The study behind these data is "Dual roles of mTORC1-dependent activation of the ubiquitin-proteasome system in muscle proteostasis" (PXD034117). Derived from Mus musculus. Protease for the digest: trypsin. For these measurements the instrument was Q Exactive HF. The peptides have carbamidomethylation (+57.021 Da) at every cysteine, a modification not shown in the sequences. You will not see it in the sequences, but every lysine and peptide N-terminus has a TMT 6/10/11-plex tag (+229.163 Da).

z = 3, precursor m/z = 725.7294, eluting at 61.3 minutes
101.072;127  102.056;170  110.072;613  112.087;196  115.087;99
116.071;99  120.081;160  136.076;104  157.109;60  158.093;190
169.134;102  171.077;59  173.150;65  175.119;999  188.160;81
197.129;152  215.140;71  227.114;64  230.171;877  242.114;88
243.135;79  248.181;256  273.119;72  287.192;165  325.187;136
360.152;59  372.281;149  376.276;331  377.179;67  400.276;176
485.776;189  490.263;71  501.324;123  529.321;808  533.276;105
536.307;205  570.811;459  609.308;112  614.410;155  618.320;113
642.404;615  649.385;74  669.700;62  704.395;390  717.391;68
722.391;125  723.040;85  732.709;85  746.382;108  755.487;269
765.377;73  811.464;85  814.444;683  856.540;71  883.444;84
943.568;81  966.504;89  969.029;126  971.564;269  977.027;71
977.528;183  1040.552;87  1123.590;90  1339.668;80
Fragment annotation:
- 101.07: imm Q
- 102.06: imm E
- 112.09: imm R-NH3
- 157.11: y1-H2O
- 158.09: y1-NH3
- 169.13: internal-PV-CO
- 175.12: y1
- 197.13: internal-PV
- 215.14: internal-LT
- 230.17: cleaved tag
- 243.14: internal-LE
- 273.12: y2-NH3
- 287.19: b1
- 325.19: internal-PVQ
- 360.15: y3-NH3
- 372.28: a2
- 377.18: y3
- 400.28: b2
- 485.78: y8(2+)
- 490.26: y4
- 501.32: a3
- 529.32: b3
- 614.41: a4
- 618.32: y5
- 642.40: b4
- 704.40: prec-CH4SO(3+)
- 717.39: y6
- 755.49: b5
- 814.44: y7
- 856.54: b6
- 943.57: a7
- 971.56: b7
- 1040.55: y9-NH3
Ranking: {"GLEILTDM[Oxidation]SRPVQLSDR": "99%"}
Modified residues: oxidation on M8; Bond coverage: 14 of 16; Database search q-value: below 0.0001; Protein match: T-complex protein 1 subunit delta (Cct4, P80315); Location: 144-160; Measured neutral mass: 2174.166 Da; Residues the ladder does not order: M8-S9, S15-D16